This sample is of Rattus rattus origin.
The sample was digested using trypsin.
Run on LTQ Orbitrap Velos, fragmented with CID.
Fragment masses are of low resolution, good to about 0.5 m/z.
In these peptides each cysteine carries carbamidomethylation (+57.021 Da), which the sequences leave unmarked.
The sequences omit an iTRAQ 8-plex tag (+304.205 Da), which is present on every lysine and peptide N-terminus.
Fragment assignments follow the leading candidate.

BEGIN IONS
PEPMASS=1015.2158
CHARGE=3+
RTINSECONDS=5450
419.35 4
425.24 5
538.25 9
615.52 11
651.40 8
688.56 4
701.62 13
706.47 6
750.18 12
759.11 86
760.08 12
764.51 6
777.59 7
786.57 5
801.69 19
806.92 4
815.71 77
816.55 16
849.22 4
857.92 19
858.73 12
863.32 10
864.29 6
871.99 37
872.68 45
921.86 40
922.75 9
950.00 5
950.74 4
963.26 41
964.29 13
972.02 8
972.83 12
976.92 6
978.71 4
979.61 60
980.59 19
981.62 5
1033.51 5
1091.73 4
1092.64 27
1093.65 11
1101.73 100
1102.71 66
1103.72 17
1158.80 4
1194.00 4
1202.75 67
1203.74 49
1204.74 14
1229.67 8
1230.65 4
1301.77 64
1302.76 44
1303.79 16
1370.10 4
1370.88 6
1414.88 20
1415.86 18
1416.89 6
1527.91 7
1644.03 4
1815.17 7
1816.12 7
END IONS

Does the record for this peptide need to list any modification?
No, there is none to report.

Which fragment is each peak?
  1101.73 y10
  759.11 b12(2+)
  815.71 b13(2+)
  1202.75 y11
  1102.71 y10+i
  1301.77 y12
  979.61 b7
  1203.74 y11+i
  1302.76 y12+i
  963.26 b16-H2O(2+)
  921.86 b15(2+)
  871.99 b14(2+)
  1092.64 b8
  1414.88 y13
  980.59 b7+i
  1415.86 y13+i
  701.62 b11(2+)
  1093.65 b8+i
  615.52 b9(2+)
  863.32 b14-H2O(2+) or b14-NH3(2+)
  651.40 y12(2+) or y18(3+)
  1229.67 b9
  972.02 b16(2+)
  777.59 b5
  1527.91 y14
  1815.17 y17
  1816.12 y17+i
  706.47 b4
  764.51 y14(2+)
  976.92 y18(2+)
  786.57 y7
  1230.65 b9+i
  419.35 b1

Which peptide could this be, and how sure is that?
NSSIASDIHGDDLIVTPFAQVLASLR
Certainty: near certain, 99%
Other candidates: none in contention

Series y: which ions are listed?
y7, y10, y11, y12, y13, y14, y17 and y18.

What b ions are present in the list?
b1, b4, b5, b7, b8, b9, b11, b12, b13, b14, b15 and b16.

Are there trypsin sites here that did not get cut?
None were missed.